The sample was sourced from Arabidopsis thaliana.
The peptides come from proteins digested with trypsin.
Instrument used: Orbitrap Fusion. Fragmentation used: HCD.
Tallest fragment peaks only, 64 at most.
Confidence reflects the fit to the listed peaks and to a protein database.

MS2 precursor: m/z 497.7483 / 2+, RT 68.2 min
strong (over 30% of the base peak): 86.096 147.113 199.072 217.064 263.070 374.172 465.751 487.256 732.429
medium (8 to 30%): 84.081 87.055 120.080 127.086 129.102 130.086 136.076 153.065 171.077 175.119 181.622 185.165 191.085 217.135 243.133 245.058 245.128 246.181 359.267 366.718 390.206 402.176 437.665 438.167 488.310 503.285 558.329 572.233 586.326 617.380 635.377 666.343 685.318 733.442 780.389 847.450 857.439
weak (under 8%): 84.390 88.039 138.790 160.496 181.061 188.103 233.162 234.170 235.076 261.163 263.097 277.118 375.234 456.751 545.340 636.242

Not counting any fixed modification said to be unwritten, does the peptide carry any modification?
Yes, this peptide has oxidation on M1.

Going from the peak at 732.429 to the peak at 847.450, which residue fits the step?
Difference 115.021, in line with aspartate (D) (residue mass 115.027).

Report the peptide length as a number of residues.
8 residues in total.

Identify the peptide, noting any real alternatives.
M[Oxidation]DPFELVK
Conf.: 0.99

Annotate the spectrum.
147.113: y1+
246.181: y2+
359.267: y3+
488.310: y4+
635.377: y5+
732.429: y6+
366.718: y6++
847.450: y7+
263.070: b2+
129.102: y1-H2O+
130.086: y1-NH3+
199.072: b2-CH4SO+
245.058: b2-H2O+
572.233: b5-CH4SO+
685.318: b6-CH4SO+
235.076: a2+
465.751: p-CH4SO++
374.172: PFE internal
487.256: PFEL internal
586.326: PFELV internal
84.081: imm K-NH3
86.096: imm L/I
88.039: imm D
120.080: imm F

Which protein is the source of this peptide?
Phospho-2-dehydro-3-deoxyheptonate aldolase 1, chloroplastic (DHS1, P29976), residues 365 to 372.